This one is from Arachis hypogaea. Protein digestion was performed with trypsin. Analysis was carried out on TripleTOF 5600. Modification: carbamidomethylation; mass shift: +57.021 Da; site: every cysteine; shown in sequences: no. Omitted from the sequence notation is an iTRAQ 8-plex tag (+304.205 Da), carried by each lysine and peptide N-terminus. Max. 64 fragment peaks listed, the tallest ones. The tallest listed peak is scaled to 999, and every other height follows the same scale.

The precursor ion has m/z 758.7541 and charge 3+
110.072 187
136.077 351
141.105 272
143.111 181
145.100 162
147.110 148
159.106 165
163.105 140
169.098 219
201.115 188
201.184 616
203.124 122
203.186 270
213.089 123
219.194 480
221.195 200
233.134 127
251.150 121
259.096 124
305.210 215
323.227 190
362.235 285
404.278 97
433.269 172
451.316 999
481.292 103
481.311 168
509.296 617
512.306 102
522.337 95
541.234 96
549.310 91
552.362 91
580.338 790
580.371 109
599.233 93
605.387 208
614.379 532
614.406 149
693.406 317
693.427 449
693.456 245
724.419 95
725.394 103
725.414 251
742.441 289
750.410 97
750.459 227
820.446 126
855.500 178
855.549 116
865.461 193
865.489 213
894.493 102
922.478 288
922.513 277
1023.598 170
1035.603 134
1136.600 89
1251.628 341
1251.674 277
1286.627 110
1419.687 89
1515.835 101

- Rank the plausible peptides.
  GFAIGN[Deamidated]GLTDPAIQYK (very high, 98%)

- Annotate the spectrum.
  451.316 (y1); 580.338 (b3); 509.296 (b2); 614.379 (y2); 693.427 (b4); 136.077 (imm Y); 742.441 (y3); 922.478 (b7); 362.235 (b1); 1251.674 (b10); 725.414 (y3-17); 750.459 (b5); 169.098 (int PA); 305.210 (intact tag); 865.461 (b6); 1023.598 (y6); 481.311 (a2); 512.306 (y6^2); 894.493 (a7)

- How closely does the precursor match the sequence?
  Error in ppm: -4.9 (calculated m/z 758.7578).